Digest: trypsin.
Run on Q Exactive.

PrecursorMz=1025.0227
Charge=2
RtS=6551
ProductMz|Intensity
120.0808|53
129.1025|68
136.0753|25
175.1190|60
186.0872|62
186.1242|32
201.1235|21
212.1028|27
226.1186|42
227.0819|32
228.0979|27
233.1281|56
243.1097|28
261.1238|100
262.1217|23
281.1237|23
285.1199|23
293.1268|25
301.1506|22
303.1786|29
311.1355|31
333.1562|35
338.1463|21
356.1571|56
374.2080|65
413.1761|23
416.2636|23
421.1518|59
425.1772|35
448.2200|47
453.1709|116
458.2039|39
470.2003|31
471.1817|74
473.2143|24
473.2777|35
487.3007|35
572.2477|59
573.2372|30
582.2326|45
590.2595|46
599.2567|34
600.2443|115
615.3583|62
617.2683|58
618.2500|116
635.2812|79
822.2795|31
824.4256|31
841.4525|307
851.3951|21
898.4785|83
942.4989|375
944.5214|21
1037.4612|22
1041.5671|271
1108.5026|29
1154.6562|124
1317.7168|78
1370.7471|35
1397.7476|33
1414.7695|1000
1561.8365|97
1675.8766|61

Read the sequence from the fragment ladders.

Precursor m/z 1025.0227, charge 2+, neutral mass 2048.031 Da.

Beginning at water plus a proton (19.018), read the y ions from the C-terminus:
y1 175.1190: +156.1012 = R
y2 303.1786: +128.0596 = Q
y3 416.2636: +113.0850 = L/I
y4 487.3007: +71.0371 = A
y5 615.3583: +128.0576 = Q
y7 841.4525: +226.0942 = possibly E + P
y8 942.4989: +101.0464 = T
y9 1041.5671: +99.0682 = V
y10 1154.6562: +113.0891 = L/I
y11 1317.7168: +163.0606 = Y
y12 1414.7695: +97.0527 = P
y13 1561.8365: +147.0670 = F
y14 1675.8766: +114.0401 = N
What is left from the last y ion to MH+: 373.16 = a stretch that the mass alone does not identify

These steps get as far as <gap 373.16>NFPYLVT<gap 226.0942>QALQR, leaving the gaps open. I and L are not distinguished.

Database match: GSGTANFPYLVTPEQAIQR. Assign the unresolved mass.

The gap of 373.16 is GSGTA, calculated 373.160.
The gap of 226.0942 is PE, calculated 226.095.
Calculated mass 2048.033 Da; observed 2048.031 Da.

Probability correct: 0.99
Ion assignments:
| m/z | ion |
|---|---|
| 1414.7695 | y12 |
| 942.4989 | y8 |
| 841.4525 | y7 |
| 1041.5671 | y9 |
| 1154.6562 | y10 |
| 618.2500 | b7-NH3 |
| 261.1238 | int(PY) |
| 1561.8365 | y13 |
| 635.2812 | b7 |
| 1317.7168 | y11 |
| 471.1817 | b6-NH3 |
| 374.2080 | int(PYL) |
| 186.0872 | int(AN) |
| 615.3583 | y5 |
| 1675.8766 | y14 |
| 175.1190 | y1 |
| 617.2683 | b7-H2O |
| 356.1571 | b5-H2O |
| 233.1281 | int(PY-CO) |
| 120.0808 | immonium F |
| 487.3007 | y4 |
| 473.2777 | int(PYLV) |
| 333.1562 | int(ANF) |
| 1397.7476 | y12-NH3 |
| 470.2003 | b6-H2O |
| 824.4256 | y7-NH3 |
| 303.1786 | y2 |
| 136.0753 | immonium Y |
| 416.2636 | y3 |
| 285.1199 | b4-H2O |
| 201.1235 | int(VT) |